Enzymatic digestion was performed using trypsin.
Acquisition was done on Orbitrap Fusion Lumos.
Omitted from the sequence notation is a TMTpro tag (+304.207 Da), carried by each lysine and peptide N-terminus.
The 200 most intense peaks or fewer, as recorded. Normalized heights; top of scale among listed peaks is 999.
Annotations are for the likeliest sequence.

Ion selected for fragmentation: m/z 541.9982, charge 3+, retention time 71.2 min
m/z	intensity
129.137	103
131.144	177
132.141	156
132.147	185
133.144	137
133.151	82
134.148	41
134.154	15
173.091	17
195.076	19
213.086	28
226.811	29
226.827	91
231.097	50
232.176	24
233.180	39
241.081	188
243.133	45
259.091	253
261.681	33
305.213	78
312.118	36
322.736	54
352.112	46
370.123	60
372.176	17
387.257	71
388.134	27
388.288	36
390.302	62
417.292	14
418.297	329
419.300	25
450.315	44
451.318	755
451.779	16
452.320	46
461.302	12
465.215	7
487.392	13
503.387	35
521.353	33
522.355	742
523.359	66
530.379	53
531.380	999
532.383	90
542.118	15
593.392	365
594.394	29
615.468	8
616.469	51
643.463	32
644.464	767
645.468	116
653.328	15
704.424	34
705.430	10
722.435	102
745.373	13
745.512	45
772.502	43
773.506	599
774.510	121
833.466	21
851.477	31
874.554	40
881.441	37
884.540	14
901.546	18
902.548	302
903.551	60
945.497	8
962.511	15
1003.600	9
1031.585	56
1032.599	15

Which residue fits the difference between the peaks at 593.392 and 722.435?
The spacing comes out at 129.043. That corresponds to glutamate (E), residue mass 129.043.

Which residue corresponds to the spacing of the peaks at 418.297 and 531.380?
Observed 113.083, residue mass 113.084, matched to leucine or isoleucine (L/I).

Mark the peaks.
451.318 is y1, 522.355 is y2, 261.681 is y2^2, 593.392 is y3, 722.435 is y4, 851.477 is y5, 418.297 is b1, 531.380 is b2, 644.464 is b3, 773.506 is b4, 902.548 is b5, 1031.585 is b6, 704.424 is y4-H2O, 833.466 is y5-H2O, 962.511 is y6-H2O, 884.540 is b5-H2O, 390.302 is a1, 503.387 is a2, 616.469 is a3, 745.512 is a4, 874.554 is a5, 1003.600 is a6, 231.097 is internal EE-CO, 241.081 is internal EE-H2O, 243.133 is internal IE, 259.091 is internal EE, 370.123 is internal EEE-H2O, 372.176 is internal IEE, 388.134 is internal EEE, 305.213 is whole tag, 129.137 is reporter ion, 131.144 is reporter ion, 132.141 is reporter ion, 132.147 is reporter ion, 133.144 is reporter ion, 133.151 is reporter ion, 134.148 is reporter ion, 134.154 is reporter ion, 419.300 is b1 13C, 452.320 is y1 13C, 523.359 is y2 13C, 532.383 is b2 13C, 594.394 is y3 13C, 645.468 is b3 13C, 705.430 is y4-H2O 13C, 774.510 is b4 13C, 903.551 is b5 13C

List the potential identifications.
1. LLIEEEAAK (0.99)

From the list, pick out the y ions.
y1, y2, y3, y4 and y5.

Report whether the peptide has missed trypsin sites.
Zero.